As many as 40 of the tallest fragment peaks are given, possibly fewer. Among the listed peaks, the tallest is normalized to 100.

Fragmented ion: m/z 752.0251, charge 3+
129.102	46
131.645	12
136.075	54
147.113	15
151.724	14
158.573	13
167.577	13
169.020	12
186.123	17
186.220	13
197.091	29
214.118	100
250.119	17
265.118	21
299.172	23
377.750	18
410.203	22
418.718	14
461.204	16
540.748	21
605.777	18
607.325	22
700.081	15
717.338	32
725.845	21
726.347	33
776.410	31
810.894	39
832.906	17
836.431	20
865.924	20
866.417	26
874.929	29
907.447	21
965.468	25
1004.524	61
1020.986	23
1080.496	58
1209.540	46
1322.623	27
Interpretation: VNYEQGIQLEN(+0.98)ETQKQM(+15.99)GK
Probability: 99%
Modified residues: deamidation on N11 and oxidation on M17 | Error: -2.2 ppm | Share of listed intensity explained: 72% | Backbone bonds with an ion: 11 of 18 | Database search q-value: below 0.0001 | Observed mass: 2253.053 Da | Residues the ladder does not order: V1-N2, Y3-E4, G6-I7, T13-Q14, K15-G18
Ions assigned: 147.11 -> y1 +K; 607.33 -> y5; 836.43 -> y7 +TQ; 418.72 -> y7^2; 965.47 -> y8 +E; 1080.50 -> y9 +N(+0.98); 540.75 -> y9^2; 1209.54 -> y10 +E; 1322.62 -> y11 +L; 725.85 -> y12^2 +Q; 810.89 -> y14^2 +GI; 874.93 -> y15^2 +Q; 1020.99 -> y17^2 +YE; 214.12 -> b2 +VN; 129.10 -> y1-18; 167.58 -> y3-17^2; 410.20 -> y7-17^2; 717.34 -> y12-17^2; 865.92 -> y15-18^2; 866.42 -> y15-17^2; 197.09 -> b2-17; 186.12 -> a2; 299.17 -> int QGI; 136.08 -> imm Y; 726.35 -> y12^2 M+1

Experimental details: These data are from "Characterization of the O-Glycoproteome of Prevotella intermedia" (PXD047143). The sample derives from Prevotella intermedia ATCC 25611 = DSM 20706. Experimental condition: strain: ATCC 25611. Enzyme used for proteolysis: trypsin. Instrument: Orbitrap Fusion Lumos.